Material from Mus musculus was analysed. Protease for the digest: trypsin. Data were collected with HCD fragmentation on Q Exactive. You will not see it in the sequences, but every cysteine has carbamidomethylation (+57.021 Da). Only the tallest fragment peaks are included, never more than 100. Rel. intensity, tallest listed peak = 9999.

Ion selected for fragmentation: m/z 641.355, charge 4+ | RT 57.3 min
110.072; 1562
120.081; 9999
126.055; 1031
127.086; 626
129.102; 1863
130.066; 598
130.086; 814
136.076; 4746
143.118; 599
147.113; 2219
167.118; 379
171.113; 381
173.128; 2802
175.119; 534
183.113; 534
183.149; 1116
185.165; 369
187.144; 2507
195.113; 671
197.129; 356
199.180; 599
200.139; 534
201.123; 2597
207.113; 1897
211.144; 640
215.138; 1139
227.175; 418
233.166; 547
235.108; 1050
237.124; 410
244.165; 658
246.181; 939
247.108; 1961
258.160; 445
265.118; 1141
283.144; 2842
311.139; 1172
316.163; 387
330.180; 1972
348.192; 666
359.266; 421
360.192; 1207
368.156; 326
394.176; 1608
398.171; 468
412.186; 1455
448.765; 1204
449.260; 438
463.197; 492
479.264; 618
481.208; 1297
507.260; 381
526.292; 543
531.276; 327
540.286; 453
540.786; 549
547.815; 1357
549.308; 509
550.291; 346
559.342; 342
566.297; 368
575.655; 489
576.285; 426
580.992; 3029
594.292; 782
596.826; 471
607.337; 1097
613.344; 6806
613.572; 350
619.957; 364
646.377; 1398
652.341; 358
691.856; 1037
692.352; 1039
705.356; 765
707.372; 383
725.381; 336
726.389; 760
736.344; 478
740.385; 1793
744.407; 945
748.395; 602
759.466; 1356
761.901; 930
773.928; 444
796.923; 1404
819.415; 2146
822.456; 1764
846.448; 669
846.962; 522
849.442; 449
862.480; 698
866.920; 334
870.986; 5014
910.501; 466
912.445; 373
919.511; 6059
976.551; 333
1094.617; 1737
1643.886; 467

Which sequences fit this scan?
ISFYTLPPPTHTLPTHLSAEIVK
Chance of being right: 99%

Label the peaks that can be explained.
{"110.072": "imm(H)", "120.081": "imm(F)", "129.102": "y(1)-H2O", "130.086": "y(1)-NH3", "136.076": "imm(Y)", "147.113": "y(1)", "167.118": "int(PP-CO)", "173.128": "a(2)", "183.113": "b(2)-H2O", "183.149": "int(LP-CO)", "187.144": "int(TL-CO)", "195.113": "int(PP)", "197.129": "int(TL-H2O)", "201.123": "b(2)", "207.113": "int(SF-CO)", "211.144": "int(LP)", "215.138": "int(TL)", "235.108": "int(SF)", "237.124": "int(YT-CO)", "246.181": "y(2)", "247.108": "int(YT-H2O)", "265.118": "int(YT)", "283.144": "int(FY-CO)", "311.139": "int(FY)", "330.180": "b(3)-H2O", "348.192": "b(3)", "359.266": "y(3)", "394.176": "int(FYT-H2O)", "398.171": "int(SFY)", "412.186": "int(FYT)", "448.765": "y(8)++", "547.815": "y(10)++", "559.342": "y(5)", "580.992": "y(16)+++", "594.292": "b(5)-H2O", "613.344": "y(17)+++", "646.377": "y(6)", "707.372": "b(6)-H2O", "725.381": "b(6)", "759.466": "y(7)", "773.928": "y(14)++", "822.456": "y(15)++", "862.480": "y(16)-NH3++", "870.986": "y(16)++", "910.501": "y(17)-H2O++", "919.511": "y(17)++", "1094.617": "y(10)", "1643.886": "y(15)"}

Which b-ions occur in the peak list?
b2, b3 and b6.

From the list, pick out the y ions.
y1, y2, y3, y5, y6, y7, y8, y10, y14, y15, y16 and y17.

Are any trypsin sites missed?
Missed cleavages: none.

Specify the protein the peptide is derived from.
Guanine nucleotide-binding protein-like 3-like protein (Gnl3l, Q6PGG6), residues 391 to 413.